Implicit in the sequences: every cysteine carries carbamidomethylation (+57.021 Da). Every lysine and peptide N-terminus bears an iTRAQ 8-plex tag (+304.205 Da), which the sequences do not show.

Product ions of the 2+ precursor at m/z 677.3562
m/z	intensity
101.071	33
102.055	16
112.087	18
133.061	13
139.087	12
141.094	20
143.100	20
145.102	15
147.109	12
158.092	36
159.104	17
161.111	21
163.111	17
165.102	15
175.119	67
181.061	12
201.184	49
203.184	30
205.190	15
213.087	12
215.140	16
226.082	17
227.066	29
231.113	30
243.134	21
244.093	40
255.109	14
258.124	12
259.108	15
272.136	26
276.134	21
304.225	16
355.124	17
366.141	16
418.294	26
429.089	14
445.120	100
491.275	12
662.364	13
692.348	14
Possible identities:
* LEDQFQNR - 90%
Molecular formula: C51[13C]7H92N17[15N]O19
Error: -0.9 ppm
Bonds covered: 3 of 7
Measured neutral mass: 1352.698 Da
Order not shown by the fragments: E2-D3, Q4-N7
Peak labels:
101.071	33	imm(Q)
102.055	16	imm(E)
112.087	18	imm(R-NH3)
133.061	13	unknown
139.087	12	unknown
141.094	20	unknown
143.100	20	unknown
145.102	15	unknown
147.109	12	unknown
158.092	36	y1-NH3
159.104	17	unknown
161.111	21	unknown
163.111	17	unknown
165.102	15	unknown
175.119	67	y1
181.061	12	unknown
201.184	49	unknown
203.184	30	unknown
205.190	15	unknown
213.087	12	unknown
215.140	16	unknown
226.082	17	unknown
227.066	29	unknown
231.113	30	unknown
243.134	21	unknown
244.093	40	unknown
255.109	14	unknown
258.124	12	unknown
259.108	15	unknown
272.136	26	y2-NH3
276.134	21	unknown
304.225	16	unknown
355.124	17	unknown
366.141	16	unknown
418.294	26	b1
429.089	14	unknown
445.120	100	unknown
491.275	12	unknown
662.364	13	b3
692.348	14	y5

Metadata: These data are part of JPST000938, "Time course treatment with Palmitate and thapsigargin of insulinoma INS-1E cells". The sample analysed here came from Rattus rattus. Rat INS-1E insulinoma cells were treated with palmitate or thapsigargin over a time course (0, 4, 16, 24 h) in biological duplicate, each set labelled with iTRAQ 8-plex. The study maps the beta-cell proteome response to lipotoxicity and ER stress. Conditions of this sample: material: INS-1E insulinoma cells; strain: INS-1E. Protein cleavage by trypsin. The instrument was LTQ Orbitrap Velos, and the fragmentation method was HCD.